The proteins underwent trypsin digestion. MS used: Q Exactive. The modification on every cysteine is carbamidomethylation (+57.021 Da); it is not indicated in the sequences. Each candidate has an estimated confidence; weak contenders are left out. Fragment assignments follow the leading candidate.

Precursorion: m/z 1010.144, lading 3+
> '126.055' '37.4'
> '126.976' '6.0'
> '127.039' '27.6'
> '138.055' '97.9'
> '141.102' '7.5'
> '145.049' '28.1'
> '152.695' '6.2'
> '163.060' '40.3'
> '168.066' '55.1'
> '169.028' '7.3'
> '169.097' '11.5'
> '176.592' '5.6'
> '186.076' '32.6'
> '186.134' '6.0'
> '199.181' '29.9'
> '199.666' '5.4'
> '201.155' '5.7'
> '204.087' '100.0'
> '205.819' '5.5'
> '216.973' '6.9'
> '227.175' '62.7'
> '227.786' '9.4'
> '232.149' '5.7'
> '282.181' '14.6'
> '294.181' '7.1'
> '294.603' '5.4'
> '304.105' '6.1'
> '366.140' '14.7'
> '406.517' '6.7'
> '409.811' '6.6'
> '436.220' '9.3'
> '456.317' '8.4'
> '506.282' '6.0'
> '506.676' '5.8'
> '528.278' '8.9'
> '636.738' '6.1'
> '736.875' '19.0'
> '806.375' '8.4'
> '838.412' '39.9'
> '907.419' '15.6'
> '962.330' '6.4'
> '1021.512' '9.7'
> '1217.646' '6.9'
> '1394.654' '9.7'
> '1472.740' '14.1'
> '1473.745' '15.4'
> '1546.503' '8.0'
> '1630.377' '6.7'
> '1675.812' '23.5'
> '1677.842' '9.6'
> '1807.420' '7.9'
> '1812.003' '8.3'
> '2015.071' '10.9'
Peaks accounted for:
m/z 294.18: y2 +FK
m/z 528.28: y4 +FS
m/z 806.38: y6 +YD
m/z 907.42: y7 +T
m/z 1472.74: y13
m/z 736.88: y13^2+
m/z 227.18: b2 +IL
m/z 199.18: a2
m/z 138.06: HexNAc fragment oxonium
m/z 168.07: HexNAc-2H2O oxonium
m/z 186.08: HexNAc-H2O oxonium
m/z 204.09: HexNAc oxonium
m/z 366.14: HexHexNAc oxonium
m/z 1812.00: Y0
m/z 2015.07: Y1
m/z 141.10: internal-PA-28
m/z 169.10: internal-PA
m/z 282.18: internal-IPA
m/z 1473.75: y13 isotope
Possible sequences:
  ILIPALGN[Glycan:HexNAc2Hex5]ITYDFSFK - fairly confident, 90%
Modified residues: an N-glycan of composition HexNAc2Hex5 on N8 | Chemical formula: C134H210N20O58 | Bond coverage: 6 of 15 | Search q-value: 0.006 | Neutral mass: 3027.410 Da